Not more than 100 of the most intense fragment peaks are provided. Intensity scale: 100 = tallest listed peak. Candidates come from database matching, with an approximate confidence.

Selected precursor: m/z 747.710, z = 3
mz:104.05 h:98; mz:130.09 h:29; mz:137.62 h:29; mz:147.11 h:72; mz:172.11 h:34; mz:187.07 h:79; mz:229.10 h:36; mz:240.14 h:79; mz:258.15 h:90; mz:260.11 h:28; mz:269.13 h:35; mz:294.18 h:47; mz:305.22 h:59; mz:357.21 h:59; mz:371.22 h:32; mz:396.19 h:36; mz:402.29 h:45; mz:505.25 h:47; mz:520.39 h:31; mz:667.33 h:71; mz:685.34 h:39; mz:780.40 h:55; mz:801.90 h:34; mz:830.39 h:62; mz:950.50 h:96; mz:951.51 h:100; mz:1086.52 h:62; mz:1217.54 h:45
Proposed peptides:
1. QAAAAVGQTLLMQQYMNQFK, 0.90
Formula: C98H157N27O29S2 | Calculated monoisotopic mass: 2240.1082 Da | Matched intensity: 36% | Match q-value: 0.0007 | Protein match: Glutamate 5-kinase 1 (proB, P39820) | Species: Bacillus subtilis | Order not shown by the fragments: Q1-L11, M12-Q14, M16-Q18
Fragment annotation: 147.11 is y(1); 294.18 is y(2); 667.33 is y(5); 830.39 is y(6); 1217.54 is y(9); 130.09 is y(1)-NH3; 396.19 is b(5)-NH3; 780.40 is b(9)-H2O; 172.11 is a(2); 104.05 is immonium M

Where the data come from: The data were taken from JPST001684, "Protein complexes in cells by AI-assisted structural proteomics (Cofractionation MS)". Species of origin: Bacillus subtilis subsp. subtilis str. 168. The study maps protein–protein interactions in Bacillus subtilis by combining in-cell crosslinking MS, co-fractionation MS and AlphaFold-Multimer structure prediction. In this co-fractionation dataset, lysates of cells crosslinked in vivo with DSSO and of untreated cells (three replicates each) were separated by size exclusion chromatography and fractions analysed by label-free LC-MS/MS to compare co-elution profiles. Recorded for this sample: strain: 168. Protease for the digest: trypsin. The instrument used was Q Exactive.